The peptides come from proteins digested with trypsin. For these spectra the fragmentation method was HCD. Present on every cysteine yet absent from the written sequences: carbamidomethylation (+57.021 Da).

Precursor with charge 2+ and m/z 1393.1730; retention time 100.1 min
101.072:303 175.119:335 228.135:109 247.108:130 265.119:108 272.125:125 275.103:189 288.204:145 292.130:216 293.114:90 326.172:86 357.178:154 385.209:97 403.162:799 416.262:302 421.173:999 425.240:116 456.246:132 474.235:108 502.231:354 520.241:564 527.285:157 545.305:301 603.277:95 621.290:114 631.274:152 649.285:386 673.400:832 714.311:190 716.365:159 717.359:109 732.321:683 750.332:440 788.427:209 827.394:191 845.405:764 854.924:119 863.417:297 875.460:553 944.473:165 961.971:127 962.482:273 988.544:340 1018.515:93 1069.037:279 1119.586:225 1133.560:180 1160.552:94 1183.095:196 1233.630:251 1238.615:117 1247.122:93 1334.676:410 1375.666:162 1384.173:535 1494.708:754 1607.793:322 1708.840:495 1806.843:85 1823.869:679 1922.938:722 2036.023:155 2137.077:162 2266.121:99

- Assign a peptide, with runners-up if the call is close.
  EYQVETIVDTLCTNMLSDKEQLR (99%)

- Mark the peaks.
  101.07 -> imm. Q; 175.12 -> y1; 228.14 -> internal-QV; 265.12 -> a2; 275.10 -> b2-H2O; 288.20 -> y2; 292.13 -> internal-YQ; 293.11 -> b2; 357.18 -> internal-QVE; 403.16 -> b3-H2O; 416.26 -> y3; 421.17 -> b3; 502.23 -> b4-H2O; 520.24 -> b4; 545.31 -> y4; 621.29 -> a5; 631.27 -> b5-H2O; 649.29 -> b5; 673.40 -> y5; 732.32 -> b6-H2O; 750.33 -> b6; 788.43 -> y6; 845.41 -> b7-H2O; 854.92 -> y14++; 863.42 -> b7; 875.46 -> y7; 944.47 -> b8-H2O; 961.97 -> y16++; 962.48 -> b8; 988.54 -> y8; 1018.52 -> y17++; 1069.04 -> y18++; 1119.59 -> y9; 1133.56 -> y19++; 1160.55 -> b10-H2O; 1183.10 -> y20++; 1233.63 -> y10; 1238.62 -> y21-NH3++; 1247.12 -> y21++; 1334.68 -> y11; 1384.17 -> p-H2O++; 1494.71 -> y12; 1607.79 -> y13; 1708.84 -> y14; 1806.84 -> y15-NH3; 1823.87 -> y15; 1922.94 -> y16; 2036.02 -> y17; 2137.08 -> y18; 2266.12 -> y19

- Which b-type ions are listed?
  b2, b3, b4, b5, b6, b7 and b8.